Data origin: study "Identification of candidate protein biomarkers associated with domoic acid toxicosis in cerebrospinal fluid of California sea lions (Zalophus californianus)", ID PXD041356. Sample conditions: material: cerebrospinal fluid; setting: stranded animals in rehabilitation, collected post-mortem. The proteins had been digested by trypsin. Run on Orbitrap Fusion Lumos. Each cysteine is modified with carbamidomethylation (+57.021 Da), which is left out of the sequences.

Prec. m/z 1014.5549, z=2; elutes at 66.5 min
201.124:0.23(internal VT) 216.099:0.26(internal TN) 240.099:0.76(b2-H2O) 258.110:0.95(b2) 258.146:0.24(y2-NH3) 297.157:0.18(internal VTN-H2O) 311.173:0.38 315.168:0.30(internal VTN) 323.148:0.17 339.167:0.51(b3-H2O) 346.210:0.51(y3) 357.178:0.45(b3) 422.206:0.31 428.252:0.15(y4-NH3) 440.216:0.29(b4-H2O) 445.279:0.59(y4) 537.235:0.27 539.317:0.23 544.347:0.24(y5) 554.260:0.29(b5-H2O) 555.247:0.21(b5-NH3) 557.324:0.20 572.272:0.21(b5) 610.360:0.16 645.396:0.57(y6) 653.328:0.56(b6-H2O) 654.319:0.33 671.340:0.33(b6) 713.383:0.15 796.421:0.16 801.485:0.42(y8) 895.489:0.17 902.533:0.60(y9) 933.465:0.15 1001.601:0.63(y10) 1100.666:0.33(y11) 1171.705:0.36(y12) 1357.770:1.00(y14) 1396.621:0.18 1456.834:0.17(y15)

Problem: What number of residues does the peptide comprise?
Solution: 20 amino acid residues.

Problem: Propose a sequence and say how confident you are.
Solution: EQVTNVGEAVVTGVTVVAQK
Posterior probability: 0.99

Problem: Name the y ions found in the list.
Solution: y3, y4, y5, y6, y8, y9, y10, y11, y12, y14 and y15.

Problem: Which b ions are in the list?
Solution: b2, b3, b5 and b6.

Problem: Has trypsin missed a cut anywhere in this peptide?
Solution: None were missed.